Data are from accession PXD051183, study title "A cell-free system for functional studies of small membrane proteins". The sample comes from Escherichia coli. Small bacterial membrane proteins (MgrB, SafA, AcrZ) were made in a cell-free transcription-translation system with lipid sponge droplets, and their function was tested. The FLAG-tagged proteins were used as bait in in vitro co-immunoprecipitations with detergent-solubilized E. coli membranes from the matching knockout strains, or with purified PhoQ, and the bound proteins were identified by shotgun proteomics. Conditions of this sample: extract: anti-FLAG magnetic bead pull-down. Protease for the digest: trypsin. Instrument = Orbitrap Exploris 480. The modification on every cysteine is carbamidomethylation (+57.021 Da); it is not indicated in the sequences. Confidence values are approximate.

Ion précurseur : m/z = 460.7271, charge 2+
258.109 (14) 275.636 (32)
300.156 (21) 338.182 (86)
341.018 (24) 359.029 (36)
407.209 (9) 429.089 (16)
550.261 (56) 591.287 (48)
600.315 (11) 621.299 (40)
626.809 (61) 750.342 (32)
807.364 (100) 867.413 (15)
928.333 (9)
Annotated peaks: 338.182: y2, 550.261: y4, 275.636: y4²⁺, 621.299: y5, 750.342: y6, 807.364: y7, 300.156: b3, 258.109: int. GEA
Best hit: LGEAPDYR, 99%
Molecular formula: C40H61N11O14
Error: -0.3 ppm
Backbone bonds with an ion: 5 of 7
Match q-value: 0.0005
Species: Escherichia coli
Precursor neutral mass: 919.440 Da